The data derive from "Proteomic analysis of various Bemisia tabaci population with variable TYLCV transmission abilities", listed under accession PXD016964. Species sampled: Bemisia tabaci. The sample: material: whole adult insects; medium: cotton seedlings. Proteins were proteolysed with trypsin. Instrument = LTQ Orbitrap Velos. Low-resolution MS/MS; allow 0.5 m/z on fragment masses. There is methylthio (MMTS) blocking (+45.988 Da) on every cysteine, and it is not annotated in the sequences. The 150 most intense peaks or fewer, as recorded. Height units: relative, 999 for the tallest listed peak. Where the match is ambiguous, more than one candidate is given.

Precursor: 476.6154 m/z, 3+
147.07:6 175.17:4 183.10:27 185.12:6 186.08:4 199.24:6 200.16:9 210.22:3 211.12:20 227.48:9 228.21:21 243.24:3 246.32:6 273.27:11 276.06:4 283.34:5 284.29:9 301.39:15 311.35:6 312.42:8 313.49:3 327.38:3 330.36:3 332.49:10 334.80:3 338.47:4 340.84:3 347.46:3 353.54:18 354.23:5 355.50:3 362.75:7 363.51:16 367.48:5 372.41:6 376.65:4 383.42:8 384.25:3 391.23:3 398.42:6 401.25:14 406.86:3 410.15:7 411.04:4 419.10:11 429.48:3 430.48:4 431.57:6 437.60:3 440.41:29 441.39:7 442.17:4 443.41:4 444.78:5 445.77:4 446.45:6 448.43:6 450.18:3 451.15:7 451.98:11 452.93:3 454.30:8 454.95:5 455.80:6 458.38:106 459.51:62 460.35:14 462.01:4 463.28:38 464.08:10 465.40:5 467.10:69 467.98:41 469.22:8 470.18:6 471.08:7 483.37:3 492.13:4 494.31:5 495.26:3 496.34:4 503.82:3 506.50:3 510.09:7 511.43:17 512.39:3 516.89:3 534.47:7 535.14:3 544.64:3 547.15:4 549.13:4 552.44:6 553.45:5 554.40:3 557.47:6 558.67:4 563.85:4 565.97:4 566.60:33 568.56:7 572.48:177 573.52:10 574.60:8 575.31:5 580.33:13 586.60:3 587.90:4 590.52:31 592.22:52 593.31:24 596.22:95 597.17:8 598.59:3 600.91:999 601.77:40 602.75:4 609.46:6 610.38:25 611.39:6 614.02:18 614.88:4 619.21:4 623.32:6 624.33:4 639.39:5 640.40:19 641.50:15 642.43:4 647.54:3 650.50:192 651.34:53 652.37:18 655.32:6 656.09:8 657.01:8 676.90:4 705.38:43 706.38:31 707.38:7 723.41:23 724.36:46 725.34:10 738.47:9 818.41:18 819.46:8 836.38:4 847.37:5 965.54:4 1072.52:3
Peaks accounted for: 463.28 = y4+, 600.91 = y11++, 650.50 = y12++, 228.21 = b2+, 610.38 = b6+, 723.41 = b7+, 211.12 = b2-NH3+, 464.08 = y4+ M+1, 611.39 = b6+ M+1
First choice: KVPADVLLEMGKK (prob. 99%)
Explained intensity: 44%; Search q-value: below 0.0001; Order taken from the database: P3-V6, L8-E9, M10-K13